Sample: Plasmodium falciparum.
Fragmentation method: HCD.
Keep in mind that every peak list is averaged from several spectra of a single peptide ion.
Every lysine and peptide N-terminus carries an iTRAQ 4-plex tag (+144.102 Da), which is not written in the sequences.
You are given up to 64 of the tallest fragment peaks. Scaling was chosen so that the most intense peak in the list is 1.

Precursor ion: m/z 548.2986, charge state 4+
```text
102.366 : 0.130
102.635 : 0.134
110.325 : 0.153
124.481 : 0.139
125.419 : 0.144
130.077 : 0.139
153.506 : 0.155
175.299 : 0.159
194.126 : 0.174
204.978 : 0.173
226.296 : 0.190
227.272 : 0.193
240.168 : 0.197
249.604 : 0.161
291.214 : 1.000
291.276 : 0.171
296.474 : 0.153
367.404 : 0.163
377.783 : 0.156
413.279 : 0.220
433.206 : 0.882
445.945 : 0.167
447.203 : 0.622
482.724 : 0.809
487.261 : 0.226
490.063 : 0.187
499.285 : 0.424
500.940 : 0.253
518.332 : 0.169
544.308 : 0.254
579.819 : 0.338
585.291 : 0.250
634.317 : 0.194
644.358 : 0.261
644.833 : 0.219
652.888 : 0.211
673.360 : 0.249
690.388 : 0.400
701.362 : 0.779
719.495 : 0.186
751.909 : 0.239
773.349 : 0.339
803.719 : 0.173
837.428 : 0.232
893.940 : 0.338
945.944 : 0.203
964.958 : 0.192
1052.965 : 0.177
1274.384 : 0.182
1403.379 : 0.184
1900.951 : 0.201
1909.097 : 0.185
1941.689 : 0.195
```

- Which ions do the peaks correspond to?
  291.214 y1 +K, 690.388 y5, 487.261 b3 +ENV, 773.349 b6 +GDN, 579.819 b8(2+) +IK, 701.362 b10(2+) +EN, 893.940 b14(2+), 673.360 y5-NH3

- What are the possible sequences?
  ENVGDNIKENVGDNIK 0.99

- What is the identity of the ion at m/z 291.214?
  The ion at m/z 291.214 is y1, corresponding to the last residue (K), charge 1+.

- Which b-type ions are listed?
  b3, b6, b8, b10 and b14.

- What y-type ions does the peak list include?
  y1 and y5.